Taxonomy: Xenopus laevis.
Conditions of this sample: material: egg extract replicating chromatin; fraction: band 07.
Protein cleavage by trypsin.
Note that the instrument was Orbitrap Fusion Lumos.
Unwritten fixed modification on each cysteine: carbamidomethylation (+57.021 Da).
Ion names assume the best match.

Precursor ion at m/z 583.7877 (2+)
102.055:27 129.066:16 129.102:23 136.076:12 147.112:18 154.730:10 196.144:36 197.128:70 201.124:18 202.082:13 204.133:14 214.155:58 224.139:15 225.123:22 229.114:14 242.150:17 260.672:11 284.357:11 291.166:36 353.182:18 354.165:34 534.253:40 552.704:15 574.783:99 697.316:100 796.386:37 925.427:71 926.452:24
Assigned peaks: 147.112 y1+ +K; 204.133 y2+ +G; 291.166 y3+ +S; 534.253 y5+ +NE; 697.316 y6+ +Y; 796.386 y7+ +V; 925.427 y8+ +E; 242.150 b2+ +QI; 129.102 y1-H2O+; 224.139 b2-H2O+; 225.123 b2-NH3+; 353.182 b3-H2O+; 354.165 b3-NH3+; 214.155 a2+; 574.783 prec-H2O++; 102.055 imm(E); 136.076 imm(Y)
Proposed peptide: QIEVYNESGK
Probability correct: 99%
PTMs: none
Theoretical neutral mass: 1165.5615 Da
Precursor mass error: -0.6 ppm
Matched intensity: 73%
Backbone bonds with an ion: 7 of 9
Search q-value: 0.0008
Measured neutral mass: 1165.561 Da
Residues whose order the peaks leave open: Q1-I2, N6-E7